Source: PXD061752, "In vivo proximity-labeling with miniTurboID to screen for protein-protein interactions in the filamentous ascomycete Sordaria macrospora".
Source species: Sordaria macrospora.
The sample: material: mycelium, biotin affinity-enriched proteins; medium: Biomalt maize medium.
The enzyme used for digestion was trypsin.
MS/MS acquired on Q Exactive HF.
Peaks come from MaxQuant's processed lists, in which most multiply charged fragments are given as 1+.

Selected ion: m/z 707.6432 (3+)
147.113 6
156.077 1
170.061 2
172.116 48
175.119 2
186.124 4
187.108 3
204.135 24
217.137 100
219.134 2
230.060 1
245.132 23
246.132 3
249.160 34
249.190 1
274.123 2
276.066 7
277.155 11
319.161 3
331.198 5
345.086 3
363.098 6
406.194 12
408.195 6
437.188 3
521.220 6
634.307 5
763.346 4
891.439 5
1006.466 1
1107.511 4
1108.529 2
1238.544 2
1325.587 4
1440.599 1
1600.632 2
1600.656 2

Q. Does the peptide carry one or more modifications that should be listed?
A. Yes, it has carbamidomethylation on C5.

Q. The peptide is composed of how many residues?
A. Residues: 18.

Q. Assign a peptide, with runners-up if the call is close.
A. MIYIC[Carbamidomethyl]DSMTDKELDSDGK
Match confidence: high, 99%
Could also be: nothing close

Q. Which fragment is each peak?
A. y1 147.113; y2 204.135; y3 319.161; y4 406.194; y5 521.220; y6 634.307; y7 763.346; y8 891.439; y9 1006.466; y10 1107.511; y11 1238.544; y12 1325.587; y13 1440.599; y14 1600.656; b2 245.132; b3 408.195; y2-H2O 186.124; y2-NH3 187.108; a2 217.137; int. IY-CO 249.160; int. IC[Carbamidomethyl] 274.123; int. C[Carbamidomethyl]D 276.066; int. IY 277.155; int. C[Carbamidomethyl]DS-H2O 345.086; int. C[Carbamidomethyl]DS 363.098; int. YIC[Carbamidomethyl] 437.188

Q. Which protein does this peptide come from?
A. Signal recognition particle 54 kDa protein (SMACR_05070, A0A8S8ZRL2), residues 373 to 390.